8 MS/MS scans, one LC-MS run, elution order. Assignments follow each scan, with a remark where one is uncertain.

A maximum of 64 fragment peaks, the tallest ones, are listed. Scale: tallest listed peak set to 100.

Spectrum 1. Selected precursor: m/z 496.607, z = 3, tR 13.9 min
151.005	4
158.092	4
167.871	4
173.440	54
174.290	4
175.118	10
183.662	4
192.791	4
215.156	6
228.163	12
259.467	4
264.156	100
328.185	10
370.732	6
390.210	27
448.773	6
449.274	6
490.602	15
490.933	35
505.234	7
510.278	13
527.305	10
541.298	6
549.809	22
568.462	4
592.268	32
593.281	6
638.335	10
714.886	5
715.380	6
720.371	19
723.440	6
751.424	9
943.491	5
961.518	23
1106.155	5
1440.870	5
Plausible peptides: not identified

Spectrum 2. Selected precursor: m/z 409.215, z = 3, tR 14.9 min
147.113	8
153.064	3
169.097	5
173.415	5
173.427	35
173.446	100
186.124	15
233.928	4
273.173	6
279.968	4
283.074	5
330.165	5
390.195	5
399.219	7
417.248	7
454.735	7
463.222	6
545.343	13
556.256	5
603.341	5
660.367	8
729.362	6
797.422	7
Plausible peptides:
#1 NVSQHDLREK: favoured
Marked peaks:
147.113	8	y1
153.064	3	unknown
169.097	5	unknown
173.415	5	unknown
173.427	35	unknown
173.446	100	unknown
186.124	15	a2
233.928	4	unknown
273.173	6	y4++
279.968	4	unknown
283.074	5	unknown
330.165	5	unknown
390.195	5	unknown
399.219	7	y6++
417.248	7	unknown
454.735	7	y7-NH3++
463.222	6	unknown
545.343	13	y4
556.256	5	unknown
603.341	5	unknown
660.367	8	y5
729.362	6	unknown
797.422	7	y6

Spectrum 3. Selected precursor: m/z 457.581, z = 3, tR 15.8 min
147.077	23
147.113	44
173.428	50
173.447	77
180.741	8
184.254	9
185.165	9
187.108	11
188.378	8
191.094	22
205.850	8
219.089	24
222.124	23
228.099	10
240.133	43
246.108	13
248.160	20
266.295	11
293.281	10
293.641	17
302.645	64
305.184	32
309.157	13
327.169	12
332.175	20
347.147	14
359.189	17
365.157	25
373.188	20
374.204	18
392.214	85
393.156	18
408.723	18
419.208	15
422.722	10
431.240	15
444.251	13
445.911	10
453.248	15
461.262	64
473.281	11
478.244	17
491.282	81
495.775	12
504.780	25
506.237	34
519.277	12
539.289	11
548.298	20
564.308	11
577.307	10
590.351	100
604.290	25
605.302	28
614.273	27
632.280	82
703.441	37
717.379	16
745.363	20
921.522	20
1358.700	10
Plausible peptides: no confident match

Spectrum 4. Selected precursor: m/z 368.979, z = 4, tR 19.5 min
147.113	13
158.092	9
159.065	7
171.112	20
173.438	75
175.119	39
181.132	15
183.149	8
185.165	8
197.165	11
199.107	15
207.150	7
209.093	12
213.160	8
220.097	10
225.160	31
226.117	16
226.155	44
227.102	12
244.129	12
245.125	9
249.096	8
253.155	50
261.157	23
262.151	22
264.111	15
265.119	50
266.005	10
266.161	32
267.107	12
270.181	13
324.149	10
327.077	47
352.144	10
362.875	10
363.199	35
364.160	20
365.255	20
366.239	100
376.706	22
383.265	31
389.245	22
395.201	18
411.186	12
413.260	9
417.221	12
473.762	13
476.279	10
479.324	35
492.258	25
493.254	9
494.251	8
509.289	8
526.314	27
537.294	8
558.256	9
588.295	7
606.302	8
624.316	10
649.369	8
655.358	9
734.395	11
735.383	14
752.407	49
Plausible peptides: unknown

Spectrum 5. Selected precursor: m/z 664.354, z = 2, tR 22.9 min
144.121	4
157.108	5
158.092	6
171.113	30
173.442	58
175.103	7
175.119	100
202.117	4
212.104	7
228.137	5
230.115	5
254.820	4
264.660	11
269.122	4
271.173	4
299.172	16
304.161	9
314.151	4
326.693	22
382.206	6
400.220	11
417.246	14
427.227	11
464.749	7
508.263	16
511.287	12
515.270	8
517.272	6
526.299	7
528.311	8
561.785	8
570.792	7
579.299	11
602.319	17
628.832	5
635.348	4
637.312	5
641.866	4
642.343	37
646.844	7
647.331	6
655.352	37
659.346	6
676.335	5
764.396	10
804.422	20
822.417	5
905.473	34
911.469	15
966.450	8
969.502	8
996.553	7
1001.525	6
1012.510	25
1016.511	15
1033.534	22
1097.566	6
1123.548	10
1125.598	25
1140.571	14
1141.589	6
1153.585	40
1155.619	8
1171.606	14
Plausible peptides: unknown

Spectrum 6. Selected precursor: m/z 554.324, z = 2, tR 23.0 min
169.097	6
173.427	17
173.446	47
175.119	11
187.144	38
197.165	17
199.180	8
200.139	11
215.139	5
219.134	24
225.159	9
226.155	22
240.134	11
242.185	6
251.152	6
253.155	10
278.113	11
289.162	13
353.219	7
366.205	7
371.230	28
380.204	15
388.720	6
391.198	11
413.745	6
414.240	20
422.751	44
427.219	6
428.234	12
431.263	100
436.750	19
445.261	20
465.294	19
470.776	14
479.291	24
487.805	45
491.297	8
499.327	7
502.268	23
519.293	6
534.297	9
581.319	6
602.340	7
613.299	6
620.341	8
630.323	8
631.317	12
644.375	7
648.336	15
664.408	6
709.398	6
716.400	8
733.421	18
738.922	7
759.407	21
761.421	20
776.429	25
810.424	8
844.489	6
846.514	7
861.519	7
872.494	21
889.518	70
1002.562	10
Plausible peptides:
#1 KIEKYNIIS: uncertain
Marked peaks:
169.097	6	unknown
173.427	17	unknown
173.446	47	unknown
175.119	11	unknown
187.144	38	unknown
197.165	17	unknown
199.180	8	unknown
200.139	11	unknown
215.139	5	unknown
219.134	24	y2
225.159	9	b2-NH3
226.155	22	unknown
240.134	11	unknown
242.185	6	b2
251.152	6	unknown
253.155	10	unknown
278.113	11	unknown
289.162	13	unknown
353.219	7	b3-H2O
366.205	7	unknown
371.230	28	b3
380.204	15	b6-NH3++
388.720	6	b6++
391.198	11	int YNI
413.745	6	unknown
414.240	20	unknown
422.751	44	unknown
427.219	6	unknown
428.234	12	unknown
431.263	100	unknown
436.750	19	b7-NH3++
445.261	20	b7++
465.294	19	unknown
470.776	14	unknown
479.291	24	unknown
487.805	45	unknown
491.297	8	unknown
499.327	7	b4
502.268	23	unknown
519.293	6	int KYNI
534.297	9	int IEKY
581.319	6	unknown
602.340	7	unknown
613.299	6	unknown
620.341	8	unknown
630.323	8	unknown
631.317	12	unknown
644.375	7	b5-H2O
648.336	15	unknown
664.408	6	unknown
709.398	6	unknown
716.400	8	unknown
733.421	18	unknown
738.922	7	unknown
759.407	21	b6-NH3
761.421	20	unknown
776.429	25	b6
810.424	8	unknown
844.489	6	unknown
846.514	7	unknown
861.519	7	a7
872.494	21	b7-NH3
889.518	70	b7
1002.562	10	unknown

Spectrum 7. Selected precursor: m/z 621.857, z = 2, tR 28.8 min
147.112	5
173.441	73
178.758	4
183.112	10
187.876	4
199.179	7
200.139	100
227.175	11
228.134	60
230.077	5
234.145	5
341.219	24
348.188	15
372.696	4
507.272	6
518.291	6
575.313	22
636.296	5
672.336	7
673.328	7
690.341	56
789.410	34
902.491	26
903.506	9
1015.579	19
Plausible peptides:
#1 INLSITAGQTPK: uncertain
Marked peaks:
147.112	5	y1
173.441	73	unknown
178.758	4	unknown
183.112	10	unknown
187.876	4	unknown
199.179	7	unknown
200.139	100	a2
227.175	11	unknown
228.134	60	b2
230.077	5	unknown
234.145	5	unknown
341.219	24	b3
348.188	15	unknown
372.696	4	unknown
507.272	6	unknown
518.291	6	unknown
575.313	22	unknown
636.296	5	unknown
672.336	7	unknown
673.328	7	unknown
690.341	56	unknown
789.410	34	unknown
902.491	26	y9
903.506	9	unknown
1015.579	19	y10

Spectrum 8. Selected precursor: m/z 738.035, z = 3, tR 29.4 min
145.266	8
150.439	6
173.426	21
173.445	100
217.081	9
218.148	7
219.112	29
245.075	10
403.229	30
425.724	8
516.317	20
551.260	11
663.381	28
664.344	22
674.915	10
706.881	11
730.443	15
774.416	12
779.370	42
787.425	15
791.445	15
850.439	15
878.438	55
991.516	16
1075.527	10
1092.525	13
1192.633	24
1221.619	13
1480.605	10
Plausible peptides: not identified
Seems to contain ions of: LGEHNIDVLEGNEQFINAAK (3+), giving y2 218.148, y4 403.229, y5 516.317, b5 551.260, y6 663.381, b6 664.344, b7 779.370, y7 791.445, b8 878.438, b9 991.516

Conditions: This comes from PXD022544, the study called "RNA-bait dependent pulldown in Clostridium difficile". Source species: Clostridioides difficile 630. RNA-binding proteins of Clostridium difficile strain 630 were captured from cell lysate with biotinylated bait RNAs on streptavidin beads and identified by mass spectrometry. Experimental condition: strain: 630; material: cell lysate; extract: RNA-bait pull-down eluate (streptavidin beads). The digestion used trypsin. Fragment spectra were generated by HCD and measured on Orbitrap Fusion.